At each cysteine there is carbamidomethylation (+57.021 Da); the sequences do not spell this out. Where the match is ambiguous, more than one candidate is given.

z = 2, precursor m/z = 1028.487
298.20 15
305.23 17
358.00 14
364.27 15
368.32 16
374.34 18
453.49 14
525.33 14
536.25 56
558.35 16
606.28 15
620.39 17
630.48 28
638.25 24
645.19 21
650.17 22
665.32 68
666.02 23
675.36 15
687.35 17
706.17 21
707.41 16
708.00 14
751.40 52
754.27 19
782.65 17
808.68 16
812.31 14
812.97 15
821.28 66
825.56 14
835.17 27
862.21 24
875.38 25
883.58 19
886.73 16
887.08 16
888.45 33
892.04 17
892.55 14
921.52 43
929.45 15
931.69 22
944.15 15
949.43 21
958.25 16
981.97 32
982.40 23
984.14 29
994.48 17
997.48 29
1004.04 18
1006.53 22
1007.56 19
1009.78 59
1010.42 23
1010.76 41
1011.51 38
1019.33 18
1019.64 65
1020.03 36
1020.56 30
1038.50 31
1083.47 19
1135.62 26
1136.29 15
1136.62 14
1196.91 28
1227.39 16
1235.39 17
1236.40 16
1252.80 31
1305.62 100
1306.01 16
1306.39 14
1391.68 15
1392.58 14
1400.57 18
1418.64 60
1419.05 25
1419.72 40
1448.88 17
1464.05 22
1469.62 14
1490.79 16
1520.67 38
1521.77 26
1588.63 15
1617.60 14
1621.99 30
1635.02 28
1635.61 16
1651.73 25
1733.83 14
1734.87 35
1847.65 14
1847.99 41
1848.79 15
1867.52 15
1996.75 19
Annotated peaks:
b3-H2O	305.23
y5	536.25
b6	638.25
y6	665.32
b7	751.40
y8	821.28
y9-NH3	875.38
y9	892.55
b9	921.52
y10	1006.53
precursor-H2O^2	1019.64
y11	1135.62
y13	1305.62
b14	1391.68
b14 isotope	1392.58
y14	1418.64
b15	1520.67
b15 isotope	1521.77
b16	1651.73
y17	1733.83
y18	1847.99
y18 isotope	1848.79
Plausible peptides:
  HANVTDLGLENAGVEMSGNK - confident, 99%
Elemental formula: C84H138N26O32S | Theoretical neutral mass: 2054.9691 Da | Backbone bonds with an ion: 11 of 19 | Taxon: Prymnesium parvum | Order taken from the database: H1-A2, V4-D6, G8-L9, G13-V14, S17-K20

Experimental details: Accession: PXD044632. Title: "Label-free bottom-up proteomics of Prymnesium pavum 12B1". The sample originates from Prymnesium parvum. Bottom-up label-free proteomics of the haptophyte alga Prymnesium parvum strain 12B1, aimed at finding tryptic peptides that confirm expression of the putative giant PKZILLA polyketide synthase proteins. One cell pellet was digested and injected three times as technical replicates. Recorded for this sample: strain: 12B1; material: lyophilized cell pellet; extract: tryptic peptides (urea/SDS lysate). The protease used was trypsin. Instrument: Orbitrap Fusion; fragmentation: CID. The fragment scans are low resolution (about ±0.5 m/z).